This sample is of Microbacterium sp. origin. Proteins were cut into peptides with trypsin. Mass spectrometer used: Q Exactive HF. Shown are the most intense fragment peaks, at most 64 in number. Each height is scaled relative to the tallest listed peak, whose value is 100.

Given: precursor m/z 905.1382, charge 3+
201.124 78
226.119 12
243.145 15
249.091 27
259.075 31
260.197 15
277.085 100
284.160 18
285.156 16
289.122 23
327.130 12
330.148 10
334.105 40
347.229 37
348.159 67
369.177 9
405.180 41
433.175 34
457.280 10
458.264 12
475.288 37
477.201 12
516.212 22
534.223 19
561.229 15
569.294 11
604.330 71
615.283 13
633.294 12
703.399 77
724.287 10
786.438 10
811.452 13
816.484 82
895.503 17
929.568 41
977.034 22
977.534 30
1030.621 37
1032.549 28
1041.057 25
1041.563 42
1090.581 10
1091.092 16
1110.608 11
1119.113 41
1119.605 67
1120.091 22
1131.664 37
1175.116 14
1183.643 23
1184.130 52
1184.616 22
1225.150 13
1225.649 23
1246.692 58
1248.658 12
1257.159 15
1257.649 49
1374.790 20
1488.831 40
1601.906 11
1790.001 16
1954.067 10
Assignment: SIM(+15.99)EGVQYSTINKDTTLLVEQSIK
ID confidence: 99%
Calculated mass: 2712.3892 Da | Precursor mass error: +1.3 ppm | Share of listed intensity explained: 83% | Backbone bonds with an ion: 20 of 23 | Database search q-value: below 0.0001
Fragment matches:
201.12,b2+
243.15,int NK
249.09,int M(+15.99)E-CO
259.08,int M(+15.99)E-H2O
260.20,y2+
277.09,int M(+15.99)E
284.16,b3-CH4SO+
285.16,int GVQ
330.15,b3-H2O+
334.11,int M(+15.99)EG
347.23,y3+
348.16,b3+
433.18,int M(+15.99)EGV
457.28,y4-H2O+
458.26,y4-NH3+
475.29,y4+
477.20,b4+
516.21,b5-H2O+
534.22,b5+
569.29,b6-CH4SO+
604.33,y5+
615.28,b6-H2O+
633.29,b6+
703.40,y6+
816.48,y7+
895.50,y16++
929.57,y8+
977.03,y17++
977.53,y17++ M+1
1030.62,y9+
1032.55,y18-NH3++
1041.06,y18++
1041.56,y18++ M+1
1090.58,y19++
1091.09,y19++ M+1
1110.61,y20-NH3++
1119.11,y20++
1119.61,y20++ M+1
1131.66,y10+
1175.12,y21-NH3++
1183.64,y21++
1225.15,y22-CH4SO++
1225.65,y22-CH4SO++ M+1
1246.69,y11+
1257.16,y22++
1374.79,y12+
1488.83,y13+
1601.91,y14+
1790.00,y16+